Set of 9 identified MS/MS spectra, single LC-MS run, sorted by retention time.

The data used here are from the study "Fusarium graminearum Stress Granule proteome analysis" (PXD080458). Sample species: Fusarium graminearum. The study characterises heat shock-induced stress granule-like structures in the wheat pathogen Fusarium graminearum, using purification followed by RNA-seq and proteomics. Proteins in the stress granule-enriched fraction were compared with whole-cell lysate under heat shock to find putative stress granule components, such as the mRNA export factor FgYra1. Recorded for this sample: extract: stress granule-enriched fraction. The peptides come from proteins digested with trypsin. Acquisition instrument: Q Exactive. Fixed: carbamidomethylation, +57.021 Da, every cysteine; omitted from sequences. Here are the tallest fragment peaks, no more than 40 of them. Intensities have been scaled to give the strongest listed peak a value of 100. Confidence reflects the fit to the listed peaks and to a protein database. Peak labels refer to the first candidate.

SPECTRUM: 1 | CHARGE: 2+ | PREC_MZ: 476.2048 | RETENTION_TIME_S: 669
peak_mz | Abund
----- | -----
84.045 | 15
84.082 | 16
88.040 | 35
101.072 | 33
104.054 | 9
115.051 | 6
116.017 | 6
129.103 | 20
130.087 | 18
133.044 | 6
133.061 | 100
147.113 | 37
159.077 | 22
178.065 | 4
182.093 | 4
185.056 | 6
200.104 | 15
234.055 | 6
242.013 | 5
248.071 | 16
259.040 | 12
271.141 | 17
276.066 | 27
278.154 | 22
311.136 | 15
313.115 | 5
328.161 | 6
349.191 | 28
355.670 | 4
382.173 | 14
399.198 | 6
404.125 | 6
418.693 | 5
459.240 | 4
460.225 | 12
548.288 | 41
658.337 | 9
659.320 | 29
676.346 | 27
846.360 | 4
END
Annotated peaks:
y(1)	147.113
y(2)	278.154
y(3)	349.191
y(5)	548.288
y(6)	676.346
y(7)++	418.693
b(2)	276.066
b(3)	404.125
y(1)-H2O	129.103
y(1)-NH3	130.087
y(4)-H2O	459.240
y(4)-NH3	460.225
y(6)-NH3	659.320
a(1)	88.040
a(2)	248.071
internal-QA	200.104
internal-AQA	271.141
internal-QAQ	328.161
internal-QAQA	399.198
immonium Q-NH3	84.045
immonium K-NH3	84.082
immonium Q	101.072
immonium M	104.054
immonium C(cam)	133.044
Likeliest peptide: DCQAQAMK
Certainty: almost certain
Error: +0.1 ppm; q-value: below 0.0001; From protein: CCHC-type domain-containing protein (FUG_LOCUS477486, A0A4U9ET18)

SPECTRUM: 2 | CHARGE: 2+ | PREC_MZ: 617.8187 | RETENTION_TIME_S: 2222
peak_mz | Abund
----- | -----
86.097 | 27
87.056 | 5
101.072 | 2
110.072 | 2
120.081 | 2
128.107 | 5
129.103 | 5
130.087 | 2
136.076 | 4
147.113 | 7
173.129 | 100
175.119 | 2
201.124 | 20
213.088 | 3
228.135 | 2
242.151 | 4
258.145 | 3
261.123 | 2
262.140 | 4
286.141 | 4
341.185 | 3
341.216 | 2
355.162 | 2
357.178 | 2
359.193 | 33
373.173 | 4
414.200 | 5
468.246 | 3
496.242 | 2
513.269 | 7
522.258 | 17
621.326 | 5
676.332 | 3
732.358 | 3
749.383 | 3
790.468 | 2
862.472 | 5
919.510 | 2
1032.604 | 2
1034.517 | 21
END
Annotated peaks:
y(1)	147.113
y(2)	262.140
y(3)	359.193
y(4)	522.258
y(5)	621.326
y(6)	749.383
y(7)	862.472
y(9)	1034.517
b(2)	201.124
b(3)	258.145
b(4)	373.173
y(1)-H2O	129.103
y(1)-NH3	130.087
y(3)-H2O	341.185
y(6)-NH3	732.358
b(4)-H2O	355.162
b(5)-H2O	468.246
a(2)	173.129
internal-PD	213.088
internal-QV	228.135
internal-IQ	242.151
internal-YP	261.123
internal-IGD	286.141
internal-IQV	341.216
internal-DIQ	357.178
internal-GDIQ	414.200
immonium L/I	86.097
immonium Q	101.072
immonium Y	136.076
Likeliest peptide: SIGDIQVYPDK
Certainty: almost certain
Error: -1.0 ppm; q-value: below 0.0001; From protein: Elongation factor 2 (FUG_LOCUS187912, A0A2H3G3C5)

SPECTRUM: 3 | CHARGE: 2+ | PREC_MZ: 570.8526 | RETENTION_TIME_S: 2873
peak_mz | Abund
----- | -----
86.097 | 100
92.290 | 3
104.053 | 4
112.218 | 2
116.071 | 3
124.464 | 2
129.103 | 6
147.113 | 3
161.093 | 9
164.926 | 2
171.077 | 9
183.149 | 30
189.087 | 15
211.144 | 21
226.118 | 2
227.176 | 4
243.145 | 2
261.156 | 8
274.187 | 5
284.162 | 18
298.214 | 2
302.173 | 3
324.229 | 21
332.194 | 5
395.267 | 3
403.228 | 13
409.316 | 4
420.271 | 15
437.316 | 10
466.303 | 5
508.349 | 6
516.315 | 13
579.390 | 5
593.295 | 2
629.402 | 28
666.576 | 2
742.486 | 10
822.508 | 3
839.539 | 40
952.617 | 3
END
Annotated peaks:
y(1)	147.113
y(2)	261.156
y(3)	332.194
y(4)	403.228
y(5)	516.315
y(6)	629.402
y(7)	742.486
y(8)	839.539
y(8)++	420.271
y(9)	952.617
b(2)	189.087
b(3)	302.173
y(1)-H2O	129.103
y(2)-H2O	243.145
y(8)-NH3	822.508
b(2)-H2O	171.077
b(3)-H2O	284.162
a(2)	161.093
internal-IP-CO	183.149
internal-IP	211.144
internal-IL	227.176
internal-LIA	298.214
internal-IPI	324.229
internal-IPIL	437.316
internal-PILIA	508.349
internal-PILIAA	579.390
immonium L/I	86.097
Likeliest peptide: TSIPILIAANK
Certainty: almost certain
Error: -0.7 ppm; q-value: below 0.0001; From protein: Signal recognition particle receptor subunit beta (FUG_LOCUS323919, A0A2H3FMB3)

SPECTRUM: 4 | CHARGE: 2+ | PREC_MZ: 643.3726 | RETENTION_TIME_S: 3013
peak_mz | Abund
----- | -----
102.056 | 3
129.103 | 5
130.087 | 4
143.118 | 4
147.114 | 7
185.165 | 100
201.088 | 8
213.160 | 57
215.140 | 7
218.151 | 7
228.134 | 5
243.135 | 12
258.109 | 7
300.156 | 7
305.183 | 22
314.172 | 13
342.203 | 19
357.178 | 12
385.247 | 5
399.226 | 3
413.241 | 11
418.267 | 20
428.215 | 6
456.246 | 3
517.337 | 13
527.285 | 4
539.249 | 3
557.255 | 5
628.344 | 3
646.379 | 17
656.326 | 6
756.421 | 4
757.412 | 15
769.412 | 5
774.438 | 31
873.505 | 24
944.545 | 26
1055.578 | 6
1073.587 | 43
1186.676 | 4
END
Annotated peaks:
y(1)	147.114
y(2)	218.151
y(3)	305.183
y(4)	418.267
y(5)	517.337
y(6)	646.379
y(7)	774.438
y(8)	873.505
y(9)	944.545
y(10)	1073.587
y(11)	1186.676
b(2)	213.160
b(3)	342.203
b(4)	413.241
b(7)	769.412
y(1)-H2O	129.103
y(1)-NH3	130.087
y(7)-H2O	756.421
y(7)-NH3	757.412
y(10)-H2O	1055.578
a(2)	185.165
a(4)	385.247
internal-EA	201.088
internal-LE-CO	215.140
internal-VQ	228.134
internal-LE	243.135
internal-QE	258.109
internal-EAV	300.156
internal-LEA	314.172
internal-VQE	357.178
internal-EAVQ	428.215
internal-VQEV	456.246
immonium E	102.056
Likeliest peptide: VLEAVQEVLSAK
Certainty: almost certain
Error: +1.3 ppm; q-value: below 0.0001; From protein: 3'(2'),5'-bisphosphate nucleotidase (FUG_LOCUS187954, A0A2H3FHT7)

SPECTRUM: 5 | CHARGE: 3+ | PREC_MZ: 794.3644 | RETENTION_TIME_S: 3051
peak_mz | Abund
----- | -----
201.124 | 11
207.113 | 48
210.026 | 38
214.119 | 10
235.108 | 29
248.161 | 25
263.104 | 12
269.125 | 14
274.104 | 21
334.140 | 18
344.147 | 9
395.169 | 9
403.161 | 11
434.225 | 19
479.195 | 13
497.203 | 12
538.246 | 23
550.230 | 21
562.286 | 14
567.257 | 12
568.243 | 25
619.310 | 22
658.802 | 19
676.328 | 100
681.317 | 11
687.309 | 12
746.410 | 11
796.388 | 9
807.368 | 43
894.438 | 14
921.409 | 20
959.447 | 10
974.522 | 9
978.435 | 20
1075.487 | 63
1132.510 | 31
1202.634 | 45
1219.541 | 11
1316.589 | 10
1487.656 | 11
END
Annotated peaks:
y(2)	248.161
y(4)	434.225
y(6)	562.286
y(7)	619.310
y(8)	676.328
y(9)	807.368
y(10)	921.409
y(11)	978.435
y(12)	1075.487
y(12)++	538.246
y(13)	1132.510
y(14)	1219.541
y(15)	1316.589
y(15)++	658.802
y(16)++	687.309
y(18)	1487.656
b(2)	235.108
b(4)	497.203
b(5)	568.243
b(8)	894.438
b(4)-H2O	479.195
b(5)-H2O	550.230
a(2)	207.113
internal-NV	214.119
internal-FD	263.104
internal-PGN	269.125
internal-FDA	334.140
Likeliest peptide: SFFDAINVGGGPSGPGNMGGGAGETK
Certainty: almost certain
Error: -1.7 ppm; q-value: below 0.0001; From protein: V-type proton ATPase subunit (FUG_LOCUS562326, A0A2H3H1T1)

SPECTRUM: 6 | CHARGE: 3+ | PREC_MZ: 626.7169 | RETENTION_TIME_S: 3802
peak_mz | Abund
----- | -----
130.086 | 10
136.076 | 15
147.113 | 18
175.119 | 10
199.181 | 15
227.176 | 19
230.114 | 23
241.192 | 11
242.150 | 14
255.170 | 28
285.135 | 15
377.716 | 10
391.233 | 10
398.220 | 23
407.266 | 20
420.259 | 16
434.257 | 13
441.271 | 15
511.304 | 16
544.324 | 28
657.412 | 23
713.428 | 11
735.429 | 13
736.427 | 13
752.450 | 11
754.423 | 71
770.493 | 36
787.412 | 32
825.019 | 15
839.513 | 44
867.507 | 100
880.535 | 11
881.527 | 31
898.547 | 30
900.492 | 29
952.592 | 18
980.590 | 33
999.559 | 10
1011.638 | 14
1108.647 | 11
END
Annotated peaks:
y(1)	147.113
y(3)	407.266
y(4)	544.324
y(5)	657.412
y(6)	770.493
y(7)	898.547
y(8)	1011.638
y(14)++	825.019
b(2)	230.114
b(7)	754.423
b(7)++	377.716
b(8)	867.507
b(8)++	434.257
b(9)	980.590
b(10)	1108.647
y(1)-NH3	130.086
y(7)-NH3	881.527
y(7)-NH3++	441.271
y(15)-NH3++	880.535
a(8)	839.513
a(9)	952.592
internal-II-CO	199.181
internal-II	227.176
internal-IQ	242.150
internal-HF	285.135
internal-LHF	398.220
internal-LLHF	511.304
Likeliest peptide: TQTRPLGIIQLLHFIK
Certainty: almost certain
Error: +2.0 ppm; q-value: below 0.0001; From protein: Mitochondrial chaperone BCS1 (FUG_LOCUS18533, A0A4E9D1F7)

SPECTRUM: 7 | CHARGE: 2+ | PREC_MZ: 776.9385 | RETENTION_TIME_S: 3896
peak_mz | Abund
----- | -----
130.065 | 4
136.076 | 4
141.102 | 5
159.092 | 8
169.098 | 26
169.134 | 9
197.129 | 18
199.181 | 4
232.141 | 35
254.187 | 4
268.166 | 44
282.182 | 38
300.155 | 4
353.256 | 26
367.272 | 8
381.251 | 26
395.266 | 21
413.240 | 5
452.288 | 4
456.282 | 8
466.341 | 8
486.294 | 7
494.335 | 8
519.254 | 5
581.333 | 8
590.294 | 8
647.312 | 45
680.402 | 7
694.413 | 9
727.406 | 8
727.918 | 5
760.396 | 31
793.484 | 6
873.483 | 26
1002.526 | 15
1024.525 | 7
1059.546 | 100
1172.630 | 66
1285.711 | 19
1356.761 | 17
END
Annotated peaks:
y(2)	232.141
y(5)	519.254
y(6)	590.294
y(7)	647.312
y(8)	760.396
y(9)	873.483
y(10)	1002.526
y(11)	1059.546
y(12)	1172.630
y(13)	1285.711
y(14)	1356.761
y(15)++	727.406
b(2)	197.129
b(3)	268.166
b(4)	381.251
b(5)	494.335
b(7)	680.402
b(8)	793.484
a(2)	169.134
a(4)	353.256
a(5)	466.341
internal-PA-CO	141.102
internal-PA	169.098
internal-PAI	282.182
internal-LGE	300.155
internal-PAIL	395.266
internal-ILGE	413.240
internal-PAILG	452.288
internal-PAILGE	581.333
Likeliest peptide: VPAILGELIGATADGR
Certainty: almost certain
Error: +0.3 ppm; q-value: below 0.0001; From protein: Dehydrogenase FUB6 (FUG_LOCUS211466, A0A2H3GU77)

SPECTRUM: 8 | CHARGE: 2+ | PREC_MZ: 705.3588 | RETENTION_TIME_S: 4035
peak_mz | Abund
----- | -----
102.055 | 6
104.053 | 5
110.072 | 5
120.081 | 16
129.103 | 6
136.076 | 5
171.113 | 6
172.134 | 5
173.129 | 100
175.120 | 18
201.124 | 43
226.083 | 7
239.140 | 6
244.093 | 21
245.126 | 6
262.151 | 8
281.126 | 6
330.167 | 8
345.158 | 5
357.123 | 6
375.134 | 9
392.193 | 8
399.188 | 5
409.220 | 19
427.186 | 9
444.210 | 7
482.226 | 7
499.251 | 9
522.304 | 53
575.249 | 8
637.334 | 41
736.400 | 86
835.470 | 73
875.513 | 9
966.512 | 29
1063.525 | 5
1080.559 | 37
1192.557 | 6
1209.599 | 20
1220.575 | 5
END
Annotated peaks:
y(1)	175.120
y(2)	262.151
y(3)	409.220
y(4)	522.304
y(5)	637.334
y(6)	736.400
y(7)	835.470
y(8)	966.512
y(9)	1080.559
y(10)	1209.599
b(2)	201.124
b(3)	330.167
b(4)	444.210
b(5)	575.249
y(2)-NH3	245.126
y(3)-NH3	392.193
y(9)-NH3	1063.525
y(10)-NH3	1192.557
b(4)-NH3	427.186
a(2)	173.129
internal-EN-H2O	226.083
internal-EN	244.093
internal-NMV	345.158
internal-ENM-H2O	357.123
internal-ENM	375.134
immonium E	102.055
immonium M	104.053
immonium F	120.081
Likeliest peptide: SLENMVVDIFSR
Certainty: almost certain
Error: +0.7 ppm; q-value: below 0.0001; From protein: Phenylalanine--tRNA ligase, mitochondrial (FUG_LOCUS289679, A0A2H3GAX5)

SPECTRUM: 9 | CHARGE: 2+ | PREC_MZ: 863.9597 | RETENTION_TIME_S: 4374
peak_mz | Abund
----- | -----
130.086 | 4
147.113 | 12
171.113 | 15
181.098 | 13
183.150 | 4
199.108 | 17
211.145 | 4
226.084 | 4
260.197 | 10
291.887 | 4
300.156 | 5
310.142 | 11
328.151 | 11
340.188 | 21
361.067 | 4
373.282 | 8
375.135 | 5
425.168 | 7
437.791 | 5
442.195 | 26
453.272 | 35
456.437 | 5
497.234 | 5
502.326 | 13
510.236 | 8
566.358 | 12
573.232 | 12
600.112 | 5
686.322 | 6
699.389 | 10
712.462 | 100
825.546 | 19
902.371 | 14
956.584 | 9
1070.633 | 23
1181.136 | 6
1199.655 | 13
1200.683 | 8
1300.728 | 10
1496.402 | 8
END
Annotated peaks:
y(1)	147.113
y(2)	260.197
y(3)	373.282
y(4)	502.326
y(6)	712.462
y(7)	825.546
y(8)	956.584
y(9)	1070.633
y(11)	1300.728
y(12)++	699.389
b(8)	902.371
y(1)-NH3	130.086
b(5)-H2O	510.236
internal-PT-CO	171.113
internal-PT-H2O	181.098
internal-IP-CO	183.150
internal-PT	199.108
internal-IP	211.145
internal-PTE-H2O	310.142
internal-PTE	328.151
internal-PIE	340.188
internal-ENM	375.135
internal-PTEN	442.195
internal-IPIE	453.272
internal-PIELL	566.358
internal-PTENM	573.232
internal-PTENMI	686.322
Likeliest peptide: (pyro)-QFAPTENMIPIELLK
Certainty: almost certain
Error: +2.1 ppm; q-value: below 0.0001; From protein: TipA protein (FUG_LOCUS245023, A0A2H3FVC0)